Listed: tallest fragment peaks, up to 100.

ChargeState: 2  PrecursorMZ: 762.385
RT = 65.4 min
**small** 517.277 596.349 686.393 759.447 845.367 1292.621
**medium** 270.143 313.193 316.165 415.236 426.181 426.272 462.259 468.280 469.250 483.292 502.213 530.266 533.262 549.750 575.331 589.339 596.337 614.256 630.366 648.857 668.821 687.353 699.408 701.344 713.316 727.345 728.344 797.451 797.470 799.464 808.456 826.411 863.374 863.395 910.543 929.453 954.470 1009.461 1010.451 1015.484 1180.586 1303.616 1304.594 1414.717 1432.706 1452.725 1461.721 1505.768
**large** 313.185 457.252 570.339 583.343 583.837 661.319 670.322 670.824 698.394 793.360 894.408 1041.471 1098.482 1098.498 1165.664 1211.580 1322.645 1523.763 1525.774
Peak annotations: y4 462.259 | y7 793.360 | y8 894.408 | y9 1041.471 | y10 1098.498 | y10 2+ 549.750 | y11 1211.580 | y12 2+ 670.322 | y13 1452.725 | b3 313.185 | b4 426.272 | b5 483.292 | b6 630.366 | y12-H2O 2+ 661.319 | precursor 1523.763 | y12 2+ iso1 670.824
Proposed sequence: AIQLGFTDSESLDK [near certain]
Modifications: none
Theoretical neutral mass: 1522.7515 Da
Bond coverage: 8 of 13
Observed mass: 1522.755 Da

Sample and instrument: The proteins were cleaved with trypsin. MS instrument: timsTOF HT.